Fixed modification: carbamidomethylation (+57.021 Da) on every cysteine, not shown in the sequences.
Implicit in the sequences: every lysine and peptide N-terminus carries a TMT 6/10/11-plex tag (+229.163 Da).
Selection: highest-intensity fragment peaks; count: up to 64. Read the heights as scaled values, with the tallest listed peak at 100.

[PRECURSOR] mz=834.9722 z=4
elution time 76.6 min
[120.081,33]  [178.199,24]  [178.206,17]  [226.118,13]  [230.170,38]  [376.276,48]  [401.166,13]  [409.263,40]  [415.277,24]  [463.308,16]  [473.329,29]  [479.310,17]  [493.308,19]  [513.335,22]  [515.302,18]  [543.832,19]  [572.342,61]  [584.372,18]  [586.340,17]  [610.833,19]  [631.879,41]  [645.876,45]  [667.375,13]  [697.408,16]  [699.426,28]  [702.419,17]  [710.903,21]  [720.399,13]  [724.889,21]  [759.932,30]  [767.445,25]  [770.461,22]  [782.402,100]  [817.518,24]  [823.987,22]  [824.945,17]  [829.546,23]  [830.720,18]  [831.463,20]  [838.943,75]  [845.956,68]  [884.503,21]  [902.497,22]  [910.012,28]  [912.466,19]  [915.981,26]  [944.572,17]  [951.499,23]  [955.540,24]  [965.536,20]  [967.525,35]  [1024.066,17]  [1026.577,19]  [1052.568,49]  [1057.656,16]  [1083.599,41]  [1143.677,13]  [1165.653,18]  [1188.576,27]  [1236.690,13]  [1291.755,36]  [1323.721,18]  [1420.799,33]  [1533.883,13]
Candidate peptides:
1) KTEPATGFIDGDLIESFLDISRPK	0.99
Mods: only the fixed ones; Molecular formula: C143[13C]12H249N32[15N]3O45; Explained intensity: 50%; From protein: DNA damage-binding protein 1 (Ddb1, Q3U1J4); Species: Mus musculus; Stretches of unproven order: K1-E3, P4-A5, G11-D12, S16-F17, I20-R22
Identified fragments: 120.081 Imm-F; 230.170 intact tag; 376.276 y1+; 401.166 int(IDGD); 409.263 b3++; 415.277 y5++; 473.329 y2+; 493.308 b5++; 543.832 b6++; 572.342 b7++; 645.876 b8++; 702.419 b9++; 710.903 y10++; 759.932 b10++; 767.445 y11++; 817.518 b3+; 823.987 y12++; 829.546 y5+; 830.720 parent-NH3++++; 845.956 b12++; 902.497 b13++; 910.012 y14++; 944.572 y6+; 967.525 y15++; 1024.066 y16++; 1057.656 y7+; 1143.677 b7+; 1291.755 y9+; 1420.799 y10+; 1533.883 y11+

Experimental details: The sample is from Mus musculus. Conditions of this sample: run type: fraction series; material: liver; genotype: Hlcs floxed; time: 24 h fasted; tmt mix: eGFP-injected control and iCre-injected Hlcs liver knockout; fraction: 11. Protease for the digest: trypsin. The instrument was Orbitrap Fusion Lumos, and the fragmentation method was HCD.